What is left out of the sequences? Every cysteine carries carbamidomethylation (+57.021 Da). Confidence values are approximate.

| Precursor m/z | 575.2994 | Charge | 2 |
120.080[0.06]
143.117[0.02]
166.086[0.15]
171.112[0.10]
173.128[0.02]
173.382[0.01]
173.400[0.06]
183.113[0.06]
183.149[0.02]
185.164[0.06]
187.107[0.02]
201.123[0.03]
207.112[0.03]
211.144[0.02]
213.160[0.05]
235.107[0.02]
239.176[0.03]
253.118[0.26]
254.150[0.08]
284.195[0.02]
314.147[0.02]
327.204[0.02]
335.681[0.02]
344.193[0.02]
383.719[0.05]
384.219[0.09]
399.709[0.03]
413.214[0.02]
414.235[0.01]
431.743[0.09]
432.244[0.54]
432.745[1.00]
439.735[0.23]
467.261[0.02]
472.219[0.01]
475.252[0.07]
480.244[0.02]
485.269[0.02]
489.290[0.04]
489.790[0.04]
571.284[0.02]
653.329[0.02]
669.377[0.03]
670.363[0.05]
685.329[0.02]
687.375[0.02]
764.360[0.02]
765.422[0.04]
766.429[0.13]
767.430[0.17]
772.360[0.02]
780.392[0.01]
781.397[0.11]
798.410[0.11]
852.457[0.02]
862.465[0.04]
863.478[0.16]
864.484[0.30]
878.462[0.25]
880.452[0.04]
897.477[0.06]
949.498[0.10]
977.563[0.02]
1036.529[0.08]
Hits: {"LVNSAGQQVSF": "99%"}
Mods: none
Precursor mass error: +1.4 ppm
Intensity explained: 18%
Bond coverage: 8 of 10
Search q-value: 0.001
Organism: Ferrimicrobium acidiphilum
Neutral mass: 1148.584 Da
Termini: one end was not made by the enzyme
Stretches of unproven order: L1-V2, G6-Q7
Interpreted peaks:
253.118 y2
166.086 y1
798.410 b8
185.164 a2
897.477 b9
120.080 imm(F)
213.160 b2
880.452 b9-NH3
485.269 b5
413.214 internal GQQV
480.244 y4
314.147 internal GQQ
467.261 b5-H2O
235.107 y2-H2O
327.204 b3
653.329 b7-NH3
414.235 b4
780.392 b8-H2O

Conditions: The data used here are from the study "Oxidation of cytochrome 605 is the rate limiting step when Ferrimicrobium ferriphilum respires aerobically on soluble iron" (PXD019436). This sample is of Ferrimicrobium acidiphilum DSM 19497 origin. Recorded for this sample: run type: fraction series; strain: DSM 19497; material: cells; fraction: basic reverse phase fraction 09. Enzyme: trypsin. Instrument used: Orbitrap Fusion. Fragmentation used: HCD.